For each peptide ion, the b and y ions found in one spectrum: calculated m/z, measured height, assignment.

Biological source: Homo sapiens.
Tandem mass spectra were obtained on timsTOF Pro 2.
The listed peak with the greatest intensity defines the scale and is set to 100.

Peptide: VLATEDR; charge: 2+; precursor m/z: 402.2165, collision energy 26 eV
704.357 <28> [y6]
591.273 <100> [y5]
520.236 <28> [y4]
514.287 <6> [b5]
419.188 <12> [y3]
290.146 <10> [y2]
284.197 <10> [b3]
213.160 <12> [b2]

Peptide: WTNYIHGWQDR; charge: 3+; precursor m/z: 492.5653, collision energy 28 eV
911.448 <27> [y7]
798.364 <64> [y6]
661.305 <100> [y5]
645.305 <28> [y10^2]
604.284 <21> [y4]
594.781 <19> [y9^2]
537.759 <37> [y8^2]
456.228 <32> [y7^2]
418.204 <30> [y3]
399.686 <70> [y6^2]
290.146 <27> [y2]
288.134 <37> [b2]

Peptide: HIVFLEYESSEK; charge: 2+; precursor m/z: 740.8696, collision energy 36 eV
1334.626 <18> [b11]
1230.589 <9> [y10]
1131.520 <8> [y9]
1031.520 <9> [b8]
984.452 <9> [y8]
902.477 <19> [b7]
871.368 <19> [y7]
742.325 <41> [y6]
739.414 <9> [b6]
610.371 <19> [b5]
579.262 <42> [y5]
497.287 <45> [b4]
450.219 <9> [y4]
363.187 <72> [y3]
350.219 <41> [b3]
251.150 <100> [b2]

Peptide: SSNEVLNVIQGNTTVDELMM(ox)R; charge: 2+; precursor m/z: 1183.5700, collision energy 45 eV
1282.577 <42> [y11]
956.505 <72> [b9]
843.421 <23> [b8]
810.348 <43> [y6]
744.352 <21> [b7]
630.309 <100> [b6]
566.279 <83> [y4]
517.225 <26> [b5]
453.195 <55> [y3]
418.157 <77> [b4]
322.154 <45> [y2]

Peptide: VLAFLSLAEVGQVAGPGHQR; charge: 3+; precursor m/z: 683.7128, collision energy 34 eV
1006.518 <53> [y10]
918.989 <16> [y18^2]
821.438 <100> [y8]
815.503 <34> [b8]
809.937 <29> [y16^2]
753.395 <39> [y15^2]
722.369 <30> [y7]
709.879 <16> [y14^2]
653.337 <61> [y13^2]
651.332 <74> [y6]
594.311 <46> [y5]
503.762 <79> [y10^2]
497.258 <31> [y4]
431.265 <37> [b4]
411.222 <87> [y8^2]
213.160 <59> [b2]

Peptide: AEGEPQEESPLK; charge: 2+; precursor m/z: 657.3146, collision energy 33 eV
1113.542 <56> [y10]
1056.521 <33> [y9]
927.478 <100> [y8]
830.425 <29> [y7]
741.305 <49> [b7]
702.367 <14> [y6]
612.262 <28> [b6]
573.324 <27> [y5]
444.282 <58> [y4]
387.151 <45> [b4]
357.250 <76> [y3]
260.197 <41> [y2]
258.108 <77> [b3]
201.087 <67> [b2]

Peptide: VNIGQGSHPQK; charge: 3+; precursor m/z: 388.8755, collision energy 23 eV
838.417 <82> [y8]
781.395 <38> [y7]
653.337 <90> [y6]
596.315 <33> [y5]
533.275 <39> [y10^2]
509.283 <67> [y4]
476.254 <100> [y9^2]
419.712 <63> [y8^2]
372.224 <59> [y3]
214.119 <82> [b2]

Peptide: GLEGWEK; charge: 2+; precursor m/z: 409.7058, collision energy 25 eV
761.383 <4> [y6]
648.299 <100> [y5]
519.256 <47> [y4]
462.235 <4> [y3]
357.177 <3> [b4]
300.155 <8> [b3]
276.155 <34> [y2]